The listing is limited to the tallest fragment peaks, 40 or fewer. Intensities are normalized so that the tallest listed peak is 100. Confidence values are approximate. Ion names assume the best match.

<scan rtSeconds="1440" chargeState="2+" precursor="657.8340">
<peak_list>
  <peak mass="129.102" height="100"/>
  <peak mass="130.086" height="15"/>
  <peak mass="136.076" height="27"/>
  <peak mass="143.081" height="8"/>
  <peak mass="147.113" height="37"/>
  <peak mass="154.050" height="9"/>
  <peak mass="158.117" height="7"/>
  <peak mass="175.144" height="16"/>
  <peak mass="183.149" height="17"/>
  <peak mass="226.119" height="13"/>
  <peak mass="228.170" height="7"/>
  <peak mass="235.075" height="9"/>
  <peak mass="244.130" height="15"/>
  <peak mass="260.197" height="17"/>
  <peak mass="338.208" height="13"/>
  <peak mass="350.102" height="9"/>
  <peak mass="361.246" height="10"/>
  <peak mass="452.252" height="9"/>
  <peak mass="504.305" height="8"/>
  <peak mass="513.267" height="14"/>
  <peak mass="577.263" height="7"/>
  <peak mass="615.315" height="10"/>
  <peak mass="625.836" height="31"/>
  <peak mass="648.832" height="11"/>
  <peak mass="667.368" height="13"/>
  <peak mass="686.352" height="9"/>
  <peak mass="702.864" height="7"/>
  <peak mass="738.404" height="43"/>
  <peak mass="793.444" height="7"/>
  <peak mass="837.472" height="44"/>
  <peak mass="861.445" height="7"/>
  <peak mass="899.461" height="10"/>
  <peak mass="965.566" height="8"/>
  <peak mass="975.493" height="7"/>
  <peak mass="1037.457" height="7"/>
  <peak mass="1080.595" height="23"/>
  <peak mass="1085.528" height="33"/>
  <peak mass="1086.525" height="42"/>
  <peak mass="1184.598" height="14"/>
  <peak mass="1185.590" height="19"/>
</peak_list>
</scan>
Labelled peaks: 147.113 is y1 +K; 260.197 is y2 +L; 361.246 is y3 +T; 504.305 is y4 +E(+14.02); 667.368 is y5 +Y; 738.404 is y6 +A; 837.472 is y7 +V; 965.566 is y8 +K; 1080.595 is y9 +D; 235.075 is b2 +SM(+15.99); 350.102 is b3 +D; 577.263 is b5 +KV; 129.102 is y1-H2O; 130.086 is y1-NH3; 513.267 is b5-CH4SO; 1037.457 is b9-H2O; 625.836 is p-CH4SO^2; 648.832 is p-H2O^2; 228.170 is int. KV; 244.130 is int. DK; 136.076 is immonium Y
What it could be: {"SM(+15.99)DKVAYE(+14.02)TLK": "90%"}
Chemical formula: C57H95N13O20S; Calculated mass: 1313.6537 Da; Precursor mass error: -0.2 ppm; Intensity explained: 64%; Bonds covered: 9 of 10; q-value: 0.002; Taxon: Flavobacterium johnsoniae; Observed mass: 1313.653 Da; Residues the ladder does not order: S1-M2

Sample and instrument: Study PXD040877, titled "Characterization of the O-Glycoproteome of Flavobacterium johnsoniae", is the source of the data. The sample under study is from Flavobacterium johnsoniae UW101. The sample: strain: UW101; extract: SDS-PAGE gel bands, trypsin digest. The peptides come from proteins digested with trypsin. The measurements were made on Orbitrap Fusion Lumos.